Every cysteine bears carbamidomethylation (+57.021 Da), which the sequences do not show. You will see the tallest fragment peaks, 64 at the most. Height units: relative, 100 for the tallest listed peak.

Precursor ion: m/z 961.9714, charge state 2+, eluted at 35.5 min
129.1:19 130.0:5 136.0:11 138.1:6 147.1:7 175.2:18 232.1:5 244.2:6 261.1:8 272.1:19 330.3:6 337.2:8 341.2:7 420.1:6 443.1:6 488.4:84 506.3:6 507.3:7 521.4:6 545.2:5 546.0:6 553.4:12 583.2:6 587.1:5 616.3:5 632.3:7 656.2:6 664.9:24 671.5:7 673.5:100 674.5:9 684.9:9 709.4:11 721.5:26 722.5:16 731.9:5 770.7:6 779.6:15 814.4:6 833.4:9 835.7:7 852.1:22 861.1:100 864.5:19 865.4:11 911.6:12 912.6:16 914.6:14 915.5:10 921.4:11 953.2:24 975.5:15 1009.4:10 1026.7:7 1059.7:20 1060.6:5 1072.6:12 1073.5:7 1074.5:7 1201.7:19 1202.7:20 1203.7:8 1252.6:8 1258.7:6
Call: SDYPDGVVDHERPLAPR, near certain, 99%
Mods: none; Formula: C83H127N25O28; Calculated mass: 1921.9282 Da; Mass error: +0.0 ppm; Cleavages seen: 9 of 16; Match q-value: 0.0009; Measured neutral mass: 1921.928 Da; Order not fixed by the main ion series: S1-D2, P4-D5, G6-V8, H10-E11, P13-A15
Fragment ions: 175.2: y1, 272.1: y2, 553.4: y5, 709.4: y6, 975.5: y8, 488.4: y8++, 546.0: y9++, 673.5: y12++, 779.6: y14++, 861.1: y15++, 833.4: b8, 1072.6: y9-H2O, 852.1: y15-H2O++, 953.2: parent-H2O++, 136.0: Y immonium

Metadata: Species sampled: Mycolicibacterium smegmatis. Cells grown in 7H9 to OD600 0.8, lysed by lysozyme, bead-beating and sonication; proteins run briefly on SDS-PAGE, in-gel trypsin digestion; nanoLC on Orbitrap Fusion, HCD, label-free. The sample: material: whole cells; medium: Middlebrook 7H9; time: mid-exponential phase (OD600 0.8); genotype: wild type. Enzymatic digestion was performed using trypsin. Instrument = Orbitrap Fusion. Fragment m/z values are accurate only to about 0.5.